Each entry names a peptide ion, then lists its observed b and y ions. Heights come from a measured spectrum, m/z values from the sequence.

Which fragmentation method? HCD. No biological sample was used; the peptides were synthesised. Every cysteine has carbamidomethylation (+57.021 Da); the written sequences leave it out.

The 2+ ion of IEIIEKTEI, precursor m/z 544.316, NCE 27
132.102  7 = y1
243.134  100 = b2
261.145  1 = y2
356.218  22 = b3
362.192  2 = y3
366.711  2 = y6^2
414.247  1 = b7^2
423.253  6 = y7^2
469.302  2 = b4
478.769  1 = b8^2
487.774  1 = y8^2
490.287  13 = y4
598.345  1 = b5
619.330  34 = y5
726.440  1 = b6
732.414  40 = y6
827.487  7 = b7
845.498  58 = y7
956.530  9 = b8
974.540  15 = y8

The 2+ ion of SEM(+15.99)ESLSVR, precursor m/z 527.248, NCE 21
175.119  9 = y1
217.082  37 = b2
274.187  6 = y2
361.219  25 = y3
364.117  14 = b3
419.210  100 = y7^2
474.303  15 = y4
483.732  10 = y8^2
493.160  11 = b4
561.336  29 = y5
580.192  6 = b5
690.378  38 = y6
693.276  5 = b6
780.308  2 = b7
837.413  50 = y7
879.376  1 = b8

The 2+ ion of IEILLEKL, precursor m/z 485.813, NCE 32
132.102  9 = y1
243.134  100 = b2
260.197  48 = y2
356.218  41 = b3
389.239  24 = y3
469.302  16 = b4
502.324  30 = y4
615.408  30 = y5
728.492  40 = y6
839.524  8 = b7
857.534  26 = y7

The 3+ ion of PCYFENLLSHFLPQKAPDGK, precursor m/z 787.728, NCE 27
147.113  13 = y1
204.134  37 = y2
258.091  74 = b2
416.214  51 = y4
420.732  13 = y8^2
421.154  20 = b3
487.251  22 = y5
615.346  13 = y6
619.338  13 = y11^2
631.287  34 = b10^2
704.821  43 = b11^2
761.363  51 = b12^2
832.960  16 = y15^2
840.457  100 = y8
897.481  23 = y16^2
924.392  13 = b7
953.541  29 = y9
971.015  41 = y17^2
973.485  13 = b16^2
1052.547  98 = y18^2
1079.525  23 = b18^2
1100.610  10 = y10
1132.562  55 = y19^2

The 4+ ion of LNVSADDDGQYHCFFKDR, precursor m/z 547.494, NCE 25
175.119  11 = y1
228.134  99 = b2
327.203  14 = b3
453.208  8 = y10^3
491.551  7 = y11^3
505.237  13 = y7^2
529.893  7 = y12^3
565.309  7 = y4
568.235  26 = y13^3
586.769  15 = y8^2
591.914  53 = y14^3
600.299  7 = b6
620.925  71 = y15^3
653.948  28 = y16^3
679.309  39 = y10^2
736.822  29 = y11^2
794.336  44 = y12^2
851.849  100 = y13^2
887.368  62 = y14^2
887.374  62 = b9
930.884  88 = y15^2